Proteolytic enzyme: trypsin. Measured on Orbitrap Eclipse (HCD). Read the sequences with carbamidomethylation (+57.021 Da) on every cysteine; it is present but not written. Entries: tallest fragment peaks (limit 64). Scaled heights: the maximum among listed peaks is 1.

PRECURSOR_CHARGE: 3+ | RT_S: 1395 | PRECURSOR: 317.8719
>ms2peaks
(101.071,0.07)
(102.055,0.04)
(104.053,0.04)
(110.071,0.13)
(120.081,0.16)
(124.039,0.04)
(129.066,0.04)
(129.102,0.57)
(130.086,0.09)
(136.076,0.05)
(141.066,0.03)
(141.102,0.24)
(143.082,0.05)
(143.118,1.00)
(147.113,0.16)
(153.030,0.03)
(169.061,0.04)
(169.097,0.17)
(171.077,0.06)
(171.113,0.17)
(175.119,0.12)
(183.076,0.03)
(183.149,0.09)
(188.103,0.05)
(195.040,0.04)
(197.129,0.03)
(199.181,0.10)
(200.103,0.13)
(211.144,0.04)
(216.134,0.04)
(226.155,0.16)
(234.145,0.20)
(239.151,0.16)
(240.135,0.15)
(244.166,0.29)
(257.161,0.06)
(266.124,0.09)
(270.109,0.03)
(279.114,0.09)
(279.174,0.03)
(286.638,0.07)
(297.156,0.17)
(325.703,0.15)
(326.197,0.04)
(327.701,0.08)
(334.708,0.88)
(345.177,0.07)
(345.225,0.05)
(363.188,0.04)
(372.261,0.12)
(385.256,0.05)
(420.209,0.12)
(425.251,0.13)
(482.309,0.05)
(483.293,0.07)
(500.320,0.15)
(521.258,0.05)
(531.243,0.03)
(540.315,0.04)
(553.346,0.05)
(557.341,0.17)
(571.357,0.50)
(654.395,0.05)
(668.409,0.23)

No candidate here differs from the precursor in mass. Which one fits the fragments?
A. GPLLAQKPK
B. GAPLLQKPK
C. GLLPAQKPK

Option C.

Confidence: secure, 99%
Identified fragments:
m/z 101.071: imm. Q
m/z 129.102: y1-H2O
m/z 130.086: y1-NH3
m/z 141.102: internal-PA-CO
m/z 143.118: a2
m/z 147.113: y1
m/z 169.097: internal-PA
m/z 171.113: b2
m/z 183.149: internal-LP-CO
m/z 200.103: internal-AQ
m/z 211.144: internal-LP
m/z 226.155: y2-H2O
m/z 244.166: y2
m/z 257.161: internal-QK
m/z 297.156: internal-PAQ
m/z 326.197: y6-NH3^2
m/z 334.708: y6^2
m/z 372.261: y3
m/z 425.251: internal-PAQK
m/z 482.309: y4-H2O
m/z 483.293: y4-NH3
m/z 500.320: y4
m/z 571.357: y5
m/z 668.409: y6